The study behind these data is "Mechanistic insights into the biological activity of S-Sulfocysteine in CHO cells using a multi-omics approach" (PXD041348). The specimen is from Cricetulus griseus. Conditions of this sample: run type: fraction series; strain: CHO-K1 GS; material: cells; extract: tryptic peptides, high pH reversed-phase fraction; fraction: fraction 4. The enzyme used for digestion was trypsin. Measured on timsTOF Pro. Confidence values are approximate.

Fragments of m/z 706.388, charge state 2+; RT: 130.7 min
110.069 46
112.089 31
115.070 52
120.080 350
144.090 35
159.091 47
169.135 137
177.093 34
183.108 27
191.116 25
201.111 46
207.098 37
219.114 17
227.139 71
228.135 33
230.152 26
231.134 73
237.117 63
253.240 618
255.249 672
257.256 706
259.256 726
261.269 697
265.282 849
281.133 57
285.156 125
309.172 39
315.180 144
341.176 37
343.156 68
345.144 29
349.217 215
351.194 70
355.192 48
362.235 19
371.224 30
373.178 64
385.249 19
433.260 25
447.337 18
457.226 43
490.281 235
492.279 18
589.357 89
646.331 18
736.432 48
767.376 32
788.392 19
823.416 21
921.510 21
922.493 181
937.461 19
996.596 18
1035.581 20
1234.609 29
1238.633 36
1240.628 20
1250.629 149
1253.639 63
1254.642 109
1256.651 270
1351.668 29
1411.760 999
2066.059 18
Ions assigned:
  120.080 imm(F)
  490.281 y4
  922.493 b6
  589.357 b3
  736.432 b4
  823.416 y7
  1035.581 b7
  362.235 b1
  937.461 y8
Best hit: (tmtpro)-GLNFADLMAR
Conf.: likely